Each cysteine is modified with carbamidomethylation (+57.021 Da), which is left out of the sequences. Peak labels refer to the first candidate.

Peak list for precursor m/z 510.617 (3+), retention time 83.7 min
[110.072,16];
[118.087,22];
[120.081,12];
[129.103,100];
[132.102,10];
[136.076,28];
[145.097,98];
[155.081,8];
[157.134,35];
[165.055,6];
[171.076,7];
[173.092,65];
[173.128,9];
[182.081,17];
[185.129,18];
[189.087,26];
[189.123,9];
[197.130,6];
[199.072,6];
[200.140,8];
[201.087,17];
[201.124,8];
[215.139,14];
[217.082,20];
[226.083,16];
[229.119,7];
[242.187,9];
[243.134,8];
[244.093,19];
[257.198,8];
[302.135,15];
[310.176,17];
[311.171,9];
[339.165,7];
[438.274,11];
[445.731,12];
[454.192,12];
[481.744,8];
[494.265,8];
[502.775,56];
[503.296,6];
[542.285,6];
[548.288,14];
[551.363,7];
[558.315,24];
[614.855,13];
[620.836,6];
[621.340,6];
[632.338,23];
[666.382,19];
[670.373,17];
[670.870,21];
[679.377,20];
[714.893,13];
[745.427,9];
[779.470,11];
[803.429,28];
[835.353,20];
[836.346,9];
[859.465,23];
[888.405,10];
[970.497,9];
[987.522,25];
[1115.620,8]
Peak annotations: y1 +V at 118.087, y2 +A at 189.123, y5 +RGT at 503.296, y6 +E at 632.338, y7 +L at 745.427, y8 +N at 859.465, y9 +Q at 987.522, y9(2+) at 494.265, y10 +K at 1115.620, y10(2+) at 558.315, y11(2+) +I at 614.855, y12(2+) +E at 679.377, y13(2+) +A at 714.893, b2 +TA at 173.092, b3 +E at 302.135, b11(2+) at 620.836, y9-NH3 at 970.497, y12-H2O(2+) at 670.373, y12-NH3(2+) at 670.870, b2-H2O at 155.081, a2 at 145.097, b11(2+) iso1 at 621.340
Peptide candidates:
#1 TAEIKQNLERGTAV (almost certain)
Modified residues: none
Chemical formula: C64H112N20O23
Matched intensity: 39%
Bond coverage: 12 of 13
Neutral mass: 1528.829 Da

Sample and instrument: Sampled organism(s): Homo sapiens. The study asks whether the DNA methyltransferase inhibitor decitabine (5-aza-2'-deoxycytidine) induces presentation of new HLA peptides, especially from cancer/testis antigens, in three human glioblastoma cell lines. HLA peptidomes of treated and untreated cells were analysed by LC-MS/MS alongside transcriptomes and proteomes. Conditions of this sample: material: glioblastoma cell line cells. Precursors were fragmented using HCD.